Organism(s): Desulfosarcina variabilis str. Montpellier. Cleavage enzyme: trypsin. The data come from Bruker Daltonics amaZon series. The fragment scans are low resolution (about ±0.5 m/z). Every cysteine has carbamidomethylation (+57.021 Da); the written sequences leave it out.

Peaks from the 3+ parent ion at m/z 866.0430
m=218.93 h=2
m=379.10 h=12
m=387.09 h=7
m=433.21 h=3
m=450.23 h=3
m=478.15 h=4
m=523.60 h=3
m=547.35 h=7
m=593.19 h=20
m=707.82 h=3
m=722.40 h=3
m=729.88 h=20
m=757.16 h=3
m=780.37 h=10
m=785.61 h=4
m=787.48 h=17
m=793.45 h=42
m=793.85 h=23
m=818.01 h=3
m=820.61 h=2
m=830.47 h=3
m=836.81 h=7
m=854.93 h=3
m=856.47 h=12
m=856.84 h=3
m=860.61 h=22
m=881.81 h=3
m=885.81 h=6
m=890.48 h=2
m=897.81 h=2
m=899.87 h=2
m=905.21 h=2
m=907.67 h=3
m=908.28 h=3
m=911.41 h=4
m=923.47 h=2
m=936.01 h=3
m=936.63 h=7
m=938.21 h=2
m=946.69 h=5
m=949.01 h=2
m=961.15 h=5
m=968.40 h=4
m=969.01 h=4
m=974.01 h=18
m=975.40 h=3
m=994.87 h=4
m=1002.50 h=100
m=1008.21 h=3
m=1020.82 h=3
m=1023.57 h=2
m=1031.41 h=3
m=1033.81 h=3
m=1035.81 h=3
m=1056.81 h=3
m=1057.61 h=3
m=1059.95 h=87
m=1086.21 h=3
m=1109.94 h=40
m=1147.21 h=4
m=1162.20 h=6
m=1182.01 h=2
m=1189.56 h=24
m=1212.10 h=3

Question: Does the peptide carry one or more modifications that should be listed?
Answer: None to report.

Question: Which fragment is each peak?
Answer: 1002.50 [y17++]; 1059.95 [y18++]; 793.45 [y20+++]; 1109.94 [y19++]; 1189.56 [y20++]; 593.19 [b5]; 729.88 [y12++]; 974.01 [y16++]; 787.48 [y13++]; 379.10 [b3]; 780.37 [b14++]; 478.15 [b4]; 968.40 [b17++]; 218.93 [b2]; 923.47 [y7]; 1023.57 [b9]

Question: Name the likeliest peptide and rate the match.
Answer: FACVDGPEFDGHQVNFDELMLR
ID confidence: 99%